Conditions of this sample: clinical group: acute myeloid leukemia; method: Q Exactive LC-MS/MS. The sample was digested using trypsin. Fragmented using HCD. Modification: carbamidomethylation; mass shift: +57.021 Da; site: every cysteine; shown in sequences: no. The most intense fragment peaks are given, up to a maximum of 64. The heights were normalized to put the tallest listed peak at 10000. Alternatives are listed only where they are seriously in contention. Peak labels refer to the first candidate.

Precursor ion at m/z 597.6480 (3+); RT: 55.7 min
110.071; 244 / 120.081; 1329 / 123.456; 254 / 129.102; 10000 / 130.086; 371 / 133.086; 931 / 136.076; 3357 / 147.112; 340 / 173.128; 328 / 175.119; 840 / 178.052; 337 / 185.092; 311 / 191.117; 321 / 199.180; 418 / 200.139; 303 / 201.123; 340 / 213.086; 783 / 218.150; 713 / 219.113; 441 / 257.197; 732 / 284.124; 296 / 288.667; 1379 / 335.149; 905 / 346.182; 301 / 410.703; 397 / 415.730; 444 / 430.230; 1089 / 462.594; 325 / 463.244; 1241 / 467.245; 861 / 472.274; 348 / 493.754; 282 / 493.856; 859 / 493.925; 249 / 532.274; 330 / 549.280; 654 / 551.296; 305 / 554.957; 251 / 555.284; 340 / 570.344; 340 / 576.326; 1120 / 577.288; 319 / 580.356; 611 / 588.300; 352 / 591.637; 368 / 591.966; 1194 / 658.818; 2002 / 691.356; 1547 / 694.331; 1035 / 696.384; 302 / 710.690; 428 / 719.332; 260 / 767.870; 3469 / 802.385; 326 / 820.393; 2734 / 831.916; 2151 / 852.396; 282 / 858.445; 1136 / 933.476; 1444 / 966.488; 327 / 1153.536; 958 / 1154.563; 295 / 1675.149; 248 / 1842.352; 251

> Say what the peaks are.
175.119 → y1
335.149 → y2
463.244 → y3
576.326 → y4
288.667 → y4++
691.356 → y5
346.182 → y5++
820.393 → y6
410.703 → y6++
933.476 → y7
467.245 → y7++
577.288 → y9++
658.818 → y10++
694.331 → y11++
767.870 → y12++
831.916 → y13++
257.197 → b2
129.102 → b2++
858.445 → b7
802.385 → y6-H2O
591.637 → p-H2O+++
591.966 → p-NH3+++
191.117 → int(FA-CO)
219.113 → int(FA)
120.081 → immonium F
136.076 → immonium Y

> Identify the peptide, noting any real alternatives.
KKFAYGYIEDLKCR, probability 99%